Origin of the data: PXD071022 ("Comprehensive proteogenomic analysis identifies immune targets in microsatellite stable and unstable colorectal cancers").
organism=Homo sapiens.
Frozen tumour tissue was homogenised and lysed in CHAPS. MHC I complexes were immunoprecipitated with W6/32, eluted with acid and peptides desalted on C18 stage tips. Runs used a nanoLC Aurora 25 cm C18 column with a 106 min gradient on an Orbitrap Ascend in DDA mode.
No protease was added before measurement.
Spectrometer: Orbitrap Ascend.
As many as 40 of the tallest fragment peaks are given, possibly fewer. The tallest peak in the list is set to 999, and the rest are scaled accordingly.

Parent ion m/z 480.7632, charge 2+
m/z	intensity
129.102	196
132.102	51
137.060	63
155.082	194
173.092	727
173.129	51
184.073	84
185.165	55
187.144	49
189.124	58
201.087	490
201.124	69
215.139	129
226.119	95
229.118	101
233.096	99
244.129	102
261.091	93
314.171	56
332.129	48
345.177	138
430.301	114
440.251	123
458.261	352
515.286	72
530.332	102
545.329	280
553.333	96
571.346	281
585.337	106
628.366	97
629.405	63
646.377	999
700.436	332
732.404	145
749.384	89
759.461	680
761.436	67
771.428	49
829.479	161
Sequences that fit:
1. MEAVLERI, probability 90%
Calculated mass: 959.5110 Da
Share of listed intensity explained: 13%
Bond coverage: 5 of 7
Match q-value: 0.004
Identified fragments: 132.102 [y1]; 530.332 [y4]; 629.405 [y5]; 700.436 [y6]; 829.479 [y7]; 261.091 [b2]; 332.129 [b3]; 233.096 [a2]
Probably co-isolated: AEITDKLGL (2+, m/z 480.27): 189.124 [y2]; 201.087 [b2]; 314.171 [b3]; 430.301 [y4]; 545.329 [y5]; 646.377 [y6]; 759.461 [y7]; 771.428 [b7]